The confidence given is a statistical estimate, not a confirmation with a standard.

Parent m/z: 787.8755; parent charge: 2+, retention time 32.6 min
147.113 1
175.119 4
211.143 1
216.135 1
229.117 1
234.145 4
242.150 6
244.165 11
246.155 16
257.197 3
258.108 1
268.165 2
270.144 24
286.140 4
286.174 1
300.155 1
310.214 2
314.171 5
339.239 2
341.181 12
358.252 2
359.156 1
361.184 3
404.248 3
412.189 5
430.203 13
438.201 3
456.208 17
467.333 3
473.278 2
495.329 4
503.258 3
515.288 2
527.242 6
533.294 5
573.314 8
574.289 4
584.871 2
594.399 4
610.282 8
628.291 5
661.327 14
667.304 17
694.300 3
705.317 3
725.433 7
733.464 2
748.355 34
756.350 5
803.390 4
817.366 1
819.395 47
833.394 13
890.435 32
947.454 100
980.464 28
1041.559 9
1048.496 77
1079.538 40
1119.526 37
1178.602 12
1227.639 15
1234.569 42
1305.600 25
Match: (+27.99)-AAVADATGAASSAAADAR (70%)
What each peak is:
y1 175.119
y2 246.155
y3 361.184
y5 503.258
y6 574.289
y7 661.327
y8 748.355
y9 819.395
y10 890.435
y11 947.454
y12 1048.496
y13 1119.526
y14 1234.569
y15 1305.600
b3 270.144
b4 341.181
b5 456.208
b6 527.242
b7 628.291
b9 756.350
b5-H2O 438.201
b7-H2O 610.282
b8-H2O 667.304
a3 242.150
int(ADA) 258.108
int(VAD) 286.140
int(ADAT) 359.156

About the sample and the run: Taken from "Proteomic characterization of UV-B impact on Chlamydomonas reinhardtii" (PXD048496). The sample analysed here came from Chlamydomonas reinhardtii. The sample: material: cells, membrane-enriched pellet; treatment: control (UV-B blocked); time: 16 h; medium: High Salt Medium. Digested with trypsin. Instrument: Q Exactive HF.